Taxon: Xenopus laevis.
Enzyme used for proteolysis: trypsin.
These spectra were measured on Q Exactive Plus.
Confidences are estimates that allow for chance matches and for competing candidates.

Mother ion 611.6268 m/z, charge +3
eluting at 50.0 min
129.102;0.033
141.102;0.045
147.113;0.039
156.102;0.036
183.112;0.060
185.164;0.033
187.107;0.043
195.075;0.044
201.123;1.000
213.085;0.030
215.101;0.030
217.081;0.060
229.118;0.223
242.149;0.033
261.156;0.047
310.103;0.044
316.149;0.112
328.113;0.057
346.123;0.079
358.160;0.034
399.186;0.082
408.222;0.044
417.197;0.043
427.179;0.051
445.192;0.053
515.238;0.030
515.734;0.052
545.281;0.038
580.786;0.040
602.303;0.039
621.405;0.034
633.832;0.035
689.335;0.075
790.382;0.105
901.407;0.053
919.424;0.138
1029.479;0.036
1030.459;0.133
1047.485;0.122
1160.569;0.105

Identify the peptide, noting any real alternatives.
DLETDVIQETSGHFNK, 99%

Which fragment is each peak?
- 201.123: a2
- 229.118: b2
- 919.424: y8
- 1030.459: y9-NH3
- 1047.485: y9
- 316.149: internal-TDV
- 1160.569: y10
- 790.382: y7
- 346.123: internal-ETD
- 689.335: y6
- 217.081: internal-TD
- 328.113: internal-ETD-H2O
- 445.192: internal-ETDV
- 901.407: y8-H2O
- 515.734: y9-NH3++
- 261.156: y2
- 408.222: y3
- 187.107: internal-DV-CO
- 580.786: y10++
- 602.303: y5
- 147.113: y1
- 545.281: y4
- 1029.479: y9-H2O
- 358.160: b3
- 242.149: internal-IQ
- 129.102: y1-H2O
- 215.101: internal-DV
- 515.238: y9-H2O++

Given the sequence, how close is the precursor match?
Calculated m/z 611.6269 implies an error of -0.1 ppm.

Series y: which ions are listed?
y1, y2, y3, y4, y5, y6, y7, y8, y9 and y10.

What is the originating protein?
Annexin (anxa6.L, Q6GNT0), residues 139 to 154 (other genes whose proteins hold it: 1).

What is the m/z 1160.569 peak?
Ion y10 is the peak at m/z 1160.569: the last 10 residues (IQETSGHFNK), charge 1+.